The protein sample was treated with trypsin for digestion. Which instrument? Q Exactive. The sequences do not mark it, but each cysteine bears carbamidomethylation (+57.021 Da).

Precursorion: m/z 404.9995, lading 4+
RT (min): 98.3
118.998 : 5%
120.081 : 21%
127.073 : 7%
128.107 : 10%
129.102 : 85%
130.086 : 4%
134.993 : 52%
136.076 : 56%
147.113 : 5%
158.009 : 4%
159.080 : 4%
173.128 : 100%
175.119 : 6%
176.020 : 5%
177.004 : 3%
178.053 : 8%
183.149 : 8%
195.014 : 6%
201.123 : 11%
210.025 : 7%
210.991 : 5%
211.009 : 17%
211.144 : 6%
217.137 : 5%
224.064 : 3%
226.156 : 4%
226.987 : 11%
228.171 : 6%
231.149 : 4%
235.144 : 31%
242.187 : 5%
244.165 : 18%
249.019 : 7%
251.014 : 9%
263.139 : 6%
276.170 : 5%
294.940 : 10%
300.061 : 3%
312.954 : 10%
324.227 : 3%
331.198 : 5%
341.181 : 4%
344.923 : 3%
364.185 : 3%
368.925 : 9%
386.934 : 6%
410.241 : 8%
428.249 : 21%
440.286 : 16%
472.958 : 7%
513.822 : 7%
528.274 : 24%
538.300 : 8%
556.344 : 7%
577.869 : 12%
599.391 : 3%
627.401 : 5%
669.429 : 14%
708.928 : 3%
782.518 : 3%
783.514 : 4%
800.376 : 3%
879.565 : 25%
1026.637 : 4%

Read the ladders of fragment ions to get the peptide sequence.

A neutral mass of 1615.969 Da follows from the precursor at m/z 404.9995 with charge 4+.

Reading the y ions from the C-terminus, with water plus a proton (19.018) as the start:
y1 147.113: +128.095 = K
y2 244.165: +97.052 = P
y3 331.198: +87.033 = S
y4 428.249: +97.051 = P
y5 556.344: +128.095 = K
y6 669.429: +113.085 = L/I
y7 782.518: +113.089 = L/I
y8 879.565: +97.047 = P
y9 1026.637: +147.072 = F
End of the y ladder to MH+: 590.34 = an open gap

Reading the b ions from the N-terminus, with a proton (1.007) as the start:
b2 201.123: +200.116 = perhaps L/I + S, or T + V (order unknown)
b3 364.185: +163.062 = Y

From b 364.185, y 1026.637 and the neutral mass: 227.16 = perhaps K + V (order unknown)

Sequence with mass gaps: <200.116>Y<227.16>FPLLKPSPK. Each L may be isoleucine.

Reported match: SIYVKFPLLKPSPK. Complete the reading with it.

SI accounts for the 200.116 gap (calc. 200.116).
VK accounts for the 227.16 gap (calc. 227.163).
Whole peptide: calculated 1615.970 Da, measured 1615.969.

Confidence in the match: 0.99
Peak assignments: 147.113 (y1) | 244.165 (y2) | 331.198 (y3) | 428.249 (y4) | 556.344 (y5) | 669.429 (y6) | 782.518 (y7) | 879.565 (y8) | 440.286 (y8^2) | 1026.637 (y9) | 513.822 (y9^2) | 577.869 (y10^2) | 627.401 (y11^2) | 708.928 (y12^2) | 472.958 (y12^3) | 201.123 (b2) | 364.185 (b3) | 129.102 (y1-H2O) | 130.086 (y1-NH3) | 226.156 (y2-H2O) | 410.241 (y4-H2O) | 173.128 (a2) | 183.149 (internal PL-CO) | 211.144 (internal PL) | 228.171 (internal VK) | 235.144 (internal YV-CO) | 242.187 (internal LK) | 263.139 (internal YV) | 276.170 (internal KF) | 324.227 (internal PLL) | 538.300 (internal YVKF) | 120.081 (imm. F) | 136.076 (imm. Y)